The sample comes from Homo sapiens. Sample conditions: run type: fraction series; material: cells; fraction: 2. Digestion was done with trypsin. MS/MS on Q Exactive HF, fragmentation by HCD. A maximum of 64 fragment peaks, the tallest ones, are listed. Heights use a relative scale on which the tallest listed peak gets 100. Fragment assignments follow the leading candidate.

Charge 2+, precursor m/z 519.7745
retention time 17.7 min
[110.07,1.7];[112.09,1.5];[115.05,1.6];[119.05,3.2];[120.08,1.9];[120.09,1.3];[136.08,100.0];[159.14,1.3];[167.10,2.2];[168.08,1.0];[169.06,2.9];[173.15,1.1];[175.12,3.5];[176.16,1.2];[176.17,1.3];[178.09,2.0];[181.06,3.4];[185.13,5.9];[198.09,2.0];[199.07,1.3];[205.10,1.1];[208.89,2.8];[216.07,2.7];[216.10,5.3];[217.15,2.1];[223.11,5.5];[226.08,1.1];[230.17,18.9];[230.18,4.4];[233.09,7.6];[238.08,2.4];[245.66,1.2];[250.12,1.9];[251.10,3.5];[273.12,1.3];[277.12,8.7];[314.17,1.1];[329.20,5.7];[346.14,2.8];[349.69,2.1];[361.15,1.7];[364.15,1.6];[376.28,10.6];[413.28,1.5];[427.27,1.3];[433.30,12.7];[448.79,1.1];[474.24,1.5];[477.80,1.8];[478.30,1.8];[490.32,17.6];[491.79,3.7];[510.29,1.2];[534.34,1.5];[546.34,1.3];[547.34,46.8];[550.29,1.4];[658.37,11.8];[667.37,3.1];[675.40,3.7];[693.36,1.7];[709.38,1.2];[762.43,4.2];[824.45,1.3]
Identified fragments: 115.05 is int GG | 136.08 is immonium Y | 198.09 is int SQ-H2O | 216.10 is int SQ | 223.11 is int YS-CO | 230.17 is tag ion | 233.09 is int YS-H2O | 251.10 is int YS | 273.12 is int SQG | 277.12 is b2 | 346.14 is b3-H2O | 364.15 is b3 | 376.28 is y1 | 433.30 is y2 | 490.32 is y3 | 547.34 is y4 | 658.37 is y5-NH3 | 675.40 is y5 | 762.43 is y6
Leading candidate: (ac)-AYSQGGGK(tmt)
Chance of being right: 0.99
Lower-ranked matches: none
Modifications: acetylation on the N-terminus and a TMT 6/10/11-plex tag on K8
Formula: C42[13C]4H72N11[15N]O15
Error: -0.0 ppm
Matched intensity: 74%
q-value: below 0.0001
Organism: Homo sapiens
Neutral mass: 1037.534 Da
Residues the ladder does not order: A1-Y2